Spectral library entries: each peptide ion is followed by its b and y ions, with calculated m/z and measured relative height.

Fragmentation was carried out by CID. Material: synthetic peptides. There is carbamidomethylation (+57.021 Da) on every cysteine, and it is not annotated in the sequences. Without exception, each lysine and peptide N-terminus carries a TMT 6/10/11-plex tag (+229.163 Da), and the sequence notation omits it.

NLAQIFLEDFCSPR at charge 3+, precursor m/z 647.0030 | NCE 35
- 272.172:25 [y2]
- 344.213:2 [b1]
- 359.204:100 [y3]
- 391.169:2 [y6^2+]
- 455.690:2 [y7^2+]
- 457.297:6 [b2]
- 512.232:21 [y8^2+]
- 519.234:42 [y4]
- 528.334:9 [b3]
- 585.766:21 [y9^2+]
- 656.393:28 [b4]
- 666.303:25 [y5]
- 706.337:2 [y11^2+]
- 769.477:62 [b5]
- 781.330:46 [y6]
- 798.398:1 [y13^2+]
- 910.372:53 [y7]
- 916.545:35 [b6]
- 1023.456:17 [y8]
- 1029.629:7 [b7]
- 1158.672:6 [b8]
- 1170.525:5 [y9]
- 1273.699:6 [b9]

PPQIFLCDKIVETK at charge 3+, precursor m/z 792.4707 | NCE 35
- 376.276:16 [y1]
- 477.323:20 [y2]
- 552.334:8 [b3]
- 588.392:100 [y6^2+]
- 606.366:17 [y3]
- 645.905:6 [y7^2+]
- 665.418:10 [b4]
- 705.434:26 [y4]
- 725.921:11 [y8^2+]
- 779.447:23 [b9^2+]
- 782.463:8 [y9^2+]
- 812.487:9 [b5]
- 818.518:11 [y5]
- 835.989:31 [b10^2+]
- 855.997:16 [y10^2+]
- 885.523:19 [b11^2+]
- 912.539:10 [y11^2+]
- 925.571:7 [b6]
- 950.044:33 [b12^2+]
- 976.568:4 [y12^2+]
- 1000.568:9 [b13^2+]
- 1025.095:33 [y13^2+]
- 1085.602:2 [b7]
- 1175.776:7 [y6]
- 1200.628:47 [b8]
- 1290.803:1 [y7]
- 1450.834:2 [y8]
- 1563.918:1 [y9]
- 1710.986:1 [y10]

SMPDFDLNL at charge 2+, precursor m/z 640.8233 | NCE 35
- 246.145:28 [y2]
- 317.202:3 [b1]
- 359.229:7 [y3]
- 448.243:40 [b2]
- 474.256:12 [y4]
- 545.295:3 [b3]
- 621.324:6 [y5]
- 660.322:15 [b4]
- 807.391:37 [b5]
- 833.404:12 [y7]
- 922.418:100 [b6]
- 1035.502:99 [b7]
- 1149.545:6 [b8]

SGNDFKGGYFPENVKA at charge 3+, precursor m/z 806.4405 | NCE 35
- 273.694:3 [y3^2+]
- 317.202:5 [b1]
- 330.716:1 [y4^2+]
- 374.224:4 [b2]
- 395.237:1 [y5^2+]
- 443.763:7 [y6^2+]
- 447.313:23 [y2]
- 488.267:7 [b3]
- 517.298:4 [y7^2+]
- 546.381:11 [y3]
- 554.314:16 [b6^2+]
- 582.824:9 [b7^2+]
- 598.829:5 [y8^2+]
- 603.294:85 [b4]
- 611.335:28 [b8^2+]
- 627.340:12 [y9^2+]
- 655.851:12 [y10^2+]
- 660.424:34 [y4]
- 692.867:58 [b9^2+]
- 750.362:22 [b5]
- 766.401:89 [b10^2+]
- 789.467:35 [y5]
- 814.927:4 [b11^2+]
- 834.480:12 [y11^2+]
- 879.449:27 [b12^2+]
- 886.520:100 [y6]
- 908.014:84 [y12^2+]
- 936.470:36 [b13^2+]
- 965.527:9 [y13^2+]
- 986.004:16 [b14^2+]
- 1022.549:11 [y14^2+]
- 1033.588:24 [y7]
- 1051.060:15 [y15^2+]
- 1107.620:8 [b6]
- 1164.641:3 [b7]
- 1196.651:7 [y8]
- 1221.663:3 [b8]
- 1253.673:8 [y9]
- 1310.694:15 [y10]
- 1384.726:5 [b9]
- 1531.795:7 [b10]

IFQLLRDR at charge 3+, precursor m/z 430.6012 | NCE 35
- 175.119:30 [y1]
- 280.169:1 [y4^2+]
- 290.146:3 [y2]
- 336.711:1 [y5^2+]
- 343.254:7 [b1]
- 474.275:3 [y7^2+]
- 490.323:9 [b2]
- 500.829:8 [b6^2+]
- 558.342:64 [b7^2+]
- 559.331:100 [y4]
- 618.381:10 [b3]
- 731.465:5 [b4]

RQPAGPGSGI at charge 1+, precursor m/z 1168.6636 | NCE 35
- 386.271:72 [b1]
- 430.230:25 [y5]
- 487.251:28 [y6]
- 514.330:81 [b2]
- 558.288:4 [y7]
- 611.383:7 [b3]
- 655.341:93 [y8]
- 682.420:74 [b4]
- 739.441:78 [b5]
- 783.400:34 [y9]
- 836.494:10 [b6]
- 893.515:24 [b7]
- 980.547:29 [b8]
- 1037.569:100 [b9]

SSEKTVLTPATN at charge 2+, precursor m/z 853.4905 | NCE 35
- 317.202:1 [b1]
- 402.198:12 [y4]
- 503.246:5 [y5]
- 533.277:7 [b3]
- 545.829:23 [b6^2+]
- 587.356:12 [y9^2+]
- 602.371:48 [b7^2+]
- 651.877:5 [y10^2+]
- 652.895:100 [b8^2+]
- 695.393:2 [y11^2+]
- 701.421:10 [b9^2+]
- 715.398:3 [y7]
- 736.940:32 [b10^2+]
- 787.464:41 [b11^2+]
- 816.446:6 [y8]
- 890.535:5 [b4]
- 991.582:4 [b5]
- 1090.651:15 [b6]
- 1173.704:5 [y9]
- 1203.735:25 [b7]
- 1304.783:39 [b8]

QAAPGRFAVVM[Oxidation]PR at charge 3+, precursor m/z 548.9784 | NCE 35
- 405.743:100 [b6^2+]
- 500.303:67 [b3]
- 564.330:33 [b9^2+]
- 613.864:67 [b10^2+]
- 644.353:33 [y12^2+]
- 687.382:100 [b11^2+]
- 835.449:33 [y7]

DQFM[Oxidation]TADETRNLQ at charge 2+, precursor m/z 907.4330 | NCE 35
- 345.197:3 [b1]
- 473.256:1 [b2]
- 620.324:2 [b3]
- 631.352:6 [y5]
- 760.395:9 [y6]
- 834.398:4 [b12^2+]
- 875.422:100 [y7]
- 946.459:1 [y8]
- 1047.506:1 [y9]
- 1054.471:5 [b7]
- 1183.514:2 [b8]
- 1469.669:1 [y12]

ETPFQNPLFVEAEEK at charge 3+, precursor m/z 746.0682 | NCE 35
- 359.213:6 [b1]
- 376.276:94 [y1]
- 417.724:4 [y5^2+]
- 460.260:18 [b2]
- 505.318:96 [y2]
- 540.792:4 [y7^2+]
- 557.313:2 [b3]
- 634.361:100 [y3]
- 645.861:18 [y9^2+]
- 702.882:12 [y10^2+]
- 704.382:20 [b4]
- 705.398:84 [y4]
- 832.440:22 [b5]
- 834.441:78 [y5]
- 840.446:4 [y12^2+]
- 888.972:4 [y13^2+]
- 933.509:26 [y6]
- 939.496:4 [y14^2+]
- 946.483:52 [b6]
- 1080.578:10 [y7]
- 1156.620:28 [b8]
- 1303.688:30 [b9]
- 1402.757:14 [b10]
- 1404.757:6 [y10]
- 1531.799:4 [b11]
- 1532.816:4 [y11]

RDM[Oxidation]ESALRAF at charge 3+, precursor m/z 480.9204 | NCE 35
- 166.086:33 [y1]
- 237.123:33 [y2]
- 251.153:100 [b2^2+]
- 389.192:33 [b4^2+]
- 393.224:33 [y3]
- 468.226:100 [b6^2+]
- 506.309:67 [y4]
- 577.346:67 [y5]
- 664.378:67 [y6]

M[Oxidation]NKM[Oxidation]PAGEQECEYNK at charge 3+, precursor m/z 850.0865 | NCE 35
- 653.382:100 [y3]
- 675.352:50 [b8^2+]
- 777.359:50 [y11^2+]
- 803.902:50 [b10^2+]
- 942.455:50 [y5]
- 948.439:50 [b12^2+]
- 1163.632:50 [b6]

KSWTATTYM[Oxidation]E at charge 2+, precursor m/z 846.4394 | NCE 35
- 458.159:7 [y3]
- 567.340:20 [b6^2+]
- 587.428:7 [b1]
- 617.863:53 [b7^2+]
- 699.395:100 [b8^2+]
- 772.913:67 [b9^2+]
- 961.587:13 [b4]
- 1032.624:13 [b5]
- 1133.672:20 [b6]
- 1234.720:13 [b7]
- 1397.783:7 [b8]